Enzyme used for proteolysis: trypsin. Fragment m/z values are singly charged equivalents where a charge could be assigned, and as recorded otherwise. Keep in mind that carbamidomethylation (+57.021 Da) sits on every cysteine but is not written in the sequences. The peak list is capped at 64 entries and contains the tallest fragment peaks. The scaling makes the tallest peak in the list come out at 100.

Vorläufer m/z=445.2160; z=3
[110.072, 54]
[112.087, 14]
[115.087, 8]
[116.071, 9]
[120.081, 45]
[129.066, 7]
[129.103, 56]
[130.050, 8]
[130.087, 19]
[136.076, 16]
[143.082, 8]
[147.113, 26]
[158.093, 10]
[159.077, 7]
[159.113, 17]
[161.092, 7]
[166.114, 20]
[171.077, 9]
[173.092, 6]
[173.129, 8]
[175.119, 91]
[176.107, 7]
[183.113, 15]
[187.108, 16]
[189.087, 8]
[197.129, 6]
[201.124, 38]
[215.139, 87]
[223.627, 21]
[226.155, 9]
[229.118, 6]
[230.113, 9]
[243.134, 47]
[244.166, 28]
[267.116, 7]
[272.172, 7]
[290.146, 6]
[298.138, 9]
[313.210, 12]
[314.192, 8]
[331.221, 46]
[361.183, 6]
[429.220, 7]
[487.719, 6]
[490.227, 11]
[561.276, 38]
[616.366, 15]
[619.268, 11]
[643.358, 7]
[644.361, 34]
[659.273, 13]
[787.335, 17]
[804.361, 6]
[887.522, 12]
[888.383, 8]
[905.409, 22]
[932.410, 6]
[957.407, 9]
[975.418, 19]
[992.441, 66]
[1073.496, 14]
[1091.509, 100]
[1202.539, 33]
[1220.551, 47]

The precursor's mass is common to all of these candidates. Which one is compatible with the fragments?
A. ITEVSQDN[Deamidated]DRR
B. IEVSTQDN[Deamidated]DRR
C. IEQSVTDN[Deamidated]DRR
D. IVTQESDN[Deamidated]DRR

Chosen: B (IEVSTQDN[Deamidated]DRR). Matching b and y ions: 9 for A, 11 for B, 9 for C and 7 for D.

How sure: 0.98
Matched peaks: 112.087 = immonium R-NH3, 158.093 = y1-NH3, 159.113 = internal VS-CO, 161.092 = internal ST-CO, 166.114 = y2²⁺, 171.077 = internal ST-H2O, 175.119 = y1, 187.108 = internal VS, 189.087 = internal ST, 201.124 = internal EV-CO, 215.139 = a2, 223.627 = y3²⁺, 229.118 = internal EV, 230.113 = internal TQ, 243.134 = b2, 313.210 = y2-H2O, 314.192 = y2-NH3, 331.221 = y2, 429.220 = y3-NH3, 487.719 = y8-H2O²⁺, 561.276 = y4, 659.273 = y5-NH3, 787.335 = y6-NH3, 804.361 = y6, 905.409 = y7, 975.418 = y8-NH3, 992.441 = y8, 1073.496 = y9-H2O, 1091.509 = y9, 1202.539 = y10-H2O, 1220.551 = y10